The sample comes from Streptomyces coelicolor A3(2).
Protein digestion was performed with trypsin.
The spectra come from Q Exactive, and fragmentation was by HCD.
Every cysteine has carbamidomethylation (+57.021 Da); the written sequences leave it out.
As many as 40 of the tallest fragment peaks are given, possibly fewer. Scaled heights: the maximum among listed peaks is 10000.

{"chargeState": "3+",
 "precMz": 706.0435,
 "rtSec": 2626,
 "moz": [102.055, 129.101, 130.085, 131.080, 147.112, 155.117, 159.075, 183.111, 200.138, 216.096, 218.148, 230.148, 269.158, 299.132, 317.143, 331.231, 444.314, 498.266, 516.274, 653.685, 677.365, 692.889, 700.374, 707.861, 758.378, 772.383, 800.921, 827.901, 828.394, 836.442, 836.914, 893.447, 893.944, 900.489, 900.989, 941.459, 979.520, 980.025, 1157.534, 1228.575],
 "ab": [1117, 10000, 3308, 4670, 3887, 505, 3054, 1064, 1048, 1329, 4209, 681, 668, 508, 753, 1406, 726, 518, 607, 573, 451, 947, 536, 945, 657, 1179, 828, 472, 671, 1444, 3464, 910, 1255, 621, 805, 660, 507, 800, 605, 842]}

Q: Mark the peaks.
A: 147.112 [y1], 218.148 [y2], 331.231 [y3], 444.314 [y4], 692.889 [y12^2+], 800.921 [y14^2+], 836.442 [y15^2+], 900.489 [y16^2+], 979.520 [y18^2+], 159.075 [b2], 216.096 [b3], 317.143 [b4], 516.274 [b6], 707.861 [b14^2+], 772.383 [b15^2+], 893.447 [b17^2+], 129.101 [y1-18], 130.085 [y1-17], 200.138 [y2-18], 299.132 [b4-18], 498.266 [b6-18], 827.901 [b16-18^2+], 131.080 [a2], 230.148 [internal TK], 102.055 [imm(E)], 893.944 [b17^2+ iso1], 900.989 [y16^2+ iso1], 980.025 [y18^2+ iso1]

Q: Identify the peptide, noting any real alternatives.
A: SAGTKASELRELGNEELLAK, probability 99%

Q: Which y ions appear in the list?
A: y1, y2, y3, y4, y12, y14, y15, y16 and y18.